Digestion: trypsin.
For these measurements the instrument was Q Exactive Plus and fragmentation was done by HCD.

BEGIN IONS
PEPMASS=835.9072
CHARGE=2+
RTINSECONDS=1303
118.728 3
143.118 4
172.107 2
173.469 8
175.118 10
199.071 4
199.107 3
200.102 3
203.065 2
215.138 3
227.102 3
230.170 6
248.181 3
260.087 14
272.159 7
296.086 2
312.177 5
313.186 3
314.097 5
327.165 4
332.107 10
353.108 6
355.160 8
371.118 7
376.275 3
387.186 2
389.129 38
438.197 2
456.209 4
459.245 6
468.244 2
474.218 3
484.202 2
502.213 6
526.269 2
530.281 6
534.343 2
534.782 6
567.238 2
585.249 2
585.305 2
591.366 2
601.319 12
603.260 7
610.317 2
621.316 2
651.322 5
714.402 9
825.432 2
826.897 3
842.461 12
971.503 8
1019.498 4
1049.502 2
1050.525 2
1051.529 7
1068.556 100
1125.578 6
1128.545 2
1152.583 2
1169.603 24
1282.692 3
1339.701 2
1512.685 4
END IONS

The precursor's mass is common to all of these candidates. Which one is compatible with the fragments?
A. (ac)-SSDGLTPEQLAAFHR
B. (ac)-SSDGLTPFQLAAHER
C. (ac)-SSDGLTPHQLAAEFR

Candidate A. Per candidate, the matched b and y ions number 18 for A, 12 for B and 12 for C.

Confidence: 99%
Peak labels:
m/z 175.118: y1
m/z 312.177: y2
m/z 459.245: y3
m/z 530.281: y4
m/z 601.319: y5
m/z 714.402: y6
m/z 842.461: y7
m/z 971.503: y8
m/z 1068.556: y9
m/z 534.782: y9++
m/z 1169.603: y10
m/z 585.305: y10++
m/z 1282.692: y11
m/z 1339.701: y12
m/z 332.107: b3
m/z 389.129: b4
m/z 502.213: b5
m/z 603.260: b6
m/z 825.432: y7-NH3
m/z 1051.529: y9-NH3
m/z 526.269: y9-NH3++
m/z 1152.583: y10-NH3
m/z 199.071: b2-H2O
m/z 314.097: b3-H2O
m/z 371.118: b4-H2O
m/z 484.202: b5-H2O
m/z 585.249: b6-H2O
m/z 474.218: a5
m/z 826.897: parent-H2O++
m/z 199.107: int. TP
m/z 203.065: int. SD
m/z 215.138: int. LT
m/z 227.102: int. PE
m/z 260.087: int. SDG
m/z 272.159: int. GLT
m/z 313.186: int. QLA
m/z 355.160: int. PEQ
m/z 387.186: int. DGLT
m/z 456.209: int. TPEQ
m/z 468.244: int. PEQL
m/z 610.317: int. PEQLAA